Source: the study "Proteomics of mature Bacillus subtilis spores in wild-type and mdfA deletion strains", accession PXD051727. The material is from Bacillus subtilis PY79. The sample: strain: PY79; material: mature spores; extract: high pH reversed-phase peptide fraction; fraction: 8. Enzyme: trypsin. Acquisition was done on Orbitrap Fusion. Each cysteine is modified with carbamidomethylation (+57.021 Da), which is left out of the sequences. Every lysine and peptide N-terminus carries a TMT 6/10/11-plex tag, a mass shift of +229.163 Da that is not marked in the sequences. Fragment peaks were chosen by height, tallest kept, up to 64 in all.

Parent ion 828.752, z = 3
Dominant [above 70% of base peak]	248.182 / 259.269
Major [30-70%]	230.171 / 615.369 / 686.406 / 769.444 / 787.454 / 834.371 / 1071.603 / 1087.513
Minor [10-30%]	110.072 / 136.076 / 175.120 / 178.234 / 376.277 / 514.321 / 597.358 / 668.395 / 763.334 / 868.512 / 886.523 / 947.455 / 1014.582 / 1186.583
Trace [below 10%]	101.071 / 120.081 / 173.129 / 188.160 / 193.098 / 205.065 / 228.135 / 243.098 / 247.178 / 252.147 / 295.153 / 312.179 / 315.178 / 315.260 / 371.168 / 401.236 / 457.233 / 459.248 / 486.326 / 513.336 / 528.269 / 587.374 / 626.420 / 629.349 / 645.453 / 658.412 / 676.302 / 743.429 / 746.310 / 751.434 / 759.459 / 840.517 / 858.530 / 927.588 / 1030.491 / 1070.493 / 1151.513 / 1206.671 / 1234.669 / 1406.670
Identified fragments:
* 101.071 = imm(Q)
* 110.072 = imm(H)
* 120.081 = imm(F)
* 136.076 = imm(Y)
* 175.120 = y1
* 205.065 = int(GM(ox))
* 228.135 = int(NL)
* 230.171 = intact tag
* 295.153 = y2-NH3
* 312.179 = y2
* 401.236 = b2
* 459.248 = y3
* 486.326 = a3
* 514.321 = b3
* 587.374 = a4
* 597.358 = b4-H2O
* 615.369 = b4
* 658.412 = a5
* 668.395 = b5-H2O
* 676.302 = y5
* 686.406 = b5
* 746.310 = y6-NH3
* 759.459 = a6
* 763.334 = y6
* 769.444 = b6-H2O
* 787.454 = b6
* 834.371 = y7
* 858.530 = a7
* 868.512 = b7-H2O
* 886.523 = b7
* 947.455 = y8
* 1014.582 = b8
* 1030.491 = y9-CH4SO
* 1071.603 = b9
* 1087.513 = y10-CH4SO
* 1151.513 = y10
* 1186.583 = y11-CH4SO
* 1206.671 = a10
* 1234.669 = b10
* 1406.670 = y13-CH4SO
Putative peptide: GNLTATVQGYVGM(ox)LASGCFHR
Certainty: 60%
Runners-up: GNITATVQGYVGM(ox)LASGCFHR, 40%